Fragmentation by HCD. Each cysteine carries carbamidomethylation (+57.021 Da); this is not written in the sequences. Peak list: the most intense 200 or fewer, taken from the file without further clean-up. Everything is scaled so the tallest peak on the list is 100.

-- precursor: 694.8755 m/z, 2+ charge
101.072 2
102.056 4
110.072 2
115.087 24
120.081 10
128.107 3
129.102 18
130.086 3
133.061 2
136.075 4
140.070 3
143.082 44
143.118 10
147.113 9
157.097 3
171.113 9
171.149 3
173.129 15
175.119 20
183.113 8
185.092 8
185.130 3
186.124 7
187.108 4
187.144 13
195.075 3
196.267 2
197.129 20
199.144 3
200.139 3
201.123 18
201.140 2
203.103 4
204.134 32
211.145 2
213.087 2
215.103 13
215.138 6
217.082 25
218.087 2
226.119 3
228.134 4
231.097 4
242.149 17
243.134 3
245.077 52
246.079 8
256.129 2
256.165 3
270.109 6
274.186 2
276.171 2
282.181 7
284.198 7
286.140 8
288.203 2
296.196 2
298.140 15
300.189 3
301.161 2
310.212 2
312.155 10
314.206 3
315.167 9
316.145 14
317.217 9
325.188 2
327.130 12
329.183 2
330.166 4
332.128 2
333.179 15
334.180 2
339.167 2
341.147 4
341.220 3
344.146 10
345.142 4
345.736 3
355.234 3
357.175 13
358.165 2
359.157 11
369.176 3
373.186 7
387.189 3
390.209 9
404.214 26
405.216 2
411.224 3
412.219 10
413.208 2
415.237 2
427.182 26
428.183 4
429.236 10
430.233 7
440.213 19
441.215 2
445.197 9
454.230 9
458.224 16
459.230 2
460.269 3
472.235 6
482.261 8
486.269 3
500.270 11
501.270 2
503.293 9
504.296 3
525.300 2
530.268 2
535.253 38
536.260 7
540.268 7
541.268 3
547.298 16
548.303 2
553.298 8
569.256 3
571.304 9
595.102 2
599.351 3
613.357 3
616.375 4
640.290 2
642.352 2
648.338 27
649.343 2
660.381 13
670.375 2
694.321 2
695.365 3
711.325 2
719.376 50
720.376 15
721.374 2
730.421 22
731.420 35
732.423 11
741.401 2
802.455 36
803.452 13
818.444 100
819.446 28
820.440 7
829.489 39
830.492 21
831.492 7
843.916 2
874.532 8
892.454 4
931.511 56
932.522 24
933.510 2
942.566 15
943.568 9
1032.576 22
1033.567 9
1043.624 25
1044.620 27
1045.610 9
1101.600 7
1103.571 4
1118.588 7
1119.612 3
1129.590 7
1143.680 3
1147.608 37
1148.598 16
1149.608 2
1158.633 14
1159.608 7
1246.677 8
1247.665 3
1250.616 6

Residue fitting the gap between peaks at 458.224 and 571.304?
Subtraction gives 113.080, which matches the residue mass of leucine or isoleucine (L/I) (113.084).

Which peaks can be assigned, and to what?
y1 +K (147.113) | y2 +G (204.134) | y3 +E (333.179) | y4 +A (404.214) | y5 +M (535.253) | y6 +I (648.338) | y7 +A (719.376) | y8 +V (818.444) | y10 +TI (1032.576) | y11 +D (1147.608) | y12 +V (1246.677) | b2 +AA (143.082) | b3 +V (242.149) | b4 +D (357.175) | b5 +T (458.224) | b6 +I (571.304) | b7 +V (670.375) | y1-H2O (129.102) | y1-NH3 (130.086) | y2-H2O (186.124) | y2-NH3 (187.108) | y3-H2O (315.167) | y4-NH3 (387.189) | y11-H2O (1129.590) | b4-H2O (339.167) | b5-H2O (440.213) | b6-H2O (553.298) | a2 (115.087) | a4 (329.183) | AV-CO internal (143.118) | AV internal (171.113) | AI internal (185.130) | TI-CO internal (187.144) | TI-H2O internal (197.129) | VD internal (215.103) | TI internal (215.138) | DT internal (217.082) | IVA internal (284.198) | AVD internal (286.140) | TIV-H2O internal (296.196) | DTI-H2O internal (312.155) | TIV internal (314.206) | DTI internal (330.166) | MAE internal (332.128) | VAIM internal (415.237) | VDTI internal (429.236) | E immonium (102.056) | DT internal isotope (218.087) | y3 isotope (334.180) | y4 isotope (405.216) | b5-H2O isotope (441.215) | b5 isotope (459.230) | y5 isotope (536.260) | y6 isotope (649.343) | y7 isotope (720.376) | y7 2nd isotope (721.374) | y8 isotope (819.446)

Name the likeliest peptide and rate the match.
AAVDTIVAIMAEGK
Certainty: 0.99